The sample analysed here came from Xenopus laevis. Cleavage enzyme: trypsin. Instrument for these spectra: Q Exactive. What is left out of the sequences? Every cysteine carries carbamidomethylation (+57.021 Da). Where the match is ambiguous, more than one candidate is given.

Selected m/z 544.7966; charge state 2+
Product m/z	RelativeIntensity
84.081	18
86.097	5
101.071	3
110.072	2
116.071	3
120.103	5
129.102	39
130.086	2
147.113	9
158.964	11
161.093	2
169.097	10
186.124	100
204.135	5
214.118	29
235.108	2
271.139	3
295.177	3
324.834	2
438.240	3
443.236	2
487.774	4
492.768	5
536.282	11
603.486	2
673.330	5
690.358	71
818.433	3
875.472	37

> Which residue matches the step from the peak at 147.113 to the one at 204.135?
The gap amounts to 57.022; the matching residue is glycine (G) at residue mass 57.021.

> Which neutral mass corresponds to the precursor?
1087.579 Da = 2 × (m/z − 1.00728).

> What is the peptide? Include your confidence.
  NVGKPFNQGK, 99%

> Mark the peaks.
  147.113 y1
  204.135 y2
  690.358 y6
  875.472 y8
  438.240 y8 2+
  487.774 y9 2+
  214.118 b2
  271.139 b3
  443.236 b8 2+
  129.102 y1-H2O
  130.086 y1-NH3
  673.330 y6-NH3
  186.124 a2
  536.282 p-NH3 2+
  84.081 K-NH3 immonium
  101.071 Q immonium

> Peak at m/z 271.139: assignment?
You are looking at b3 at m/z 271.139, which corresponds to the first 3 residues (NVG), charge 1+.

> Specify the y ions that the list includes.
y1, y2, y6, y8 and y9.

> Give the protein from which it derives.
Elongation factor 1-gamma-A (eef1g-a, P26642), residues 424 to 433; number of other genes with the same peptide: 2.

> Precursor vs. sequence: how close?
From the calculated m/z, 544.7960, an error of +1.1 ppm follows.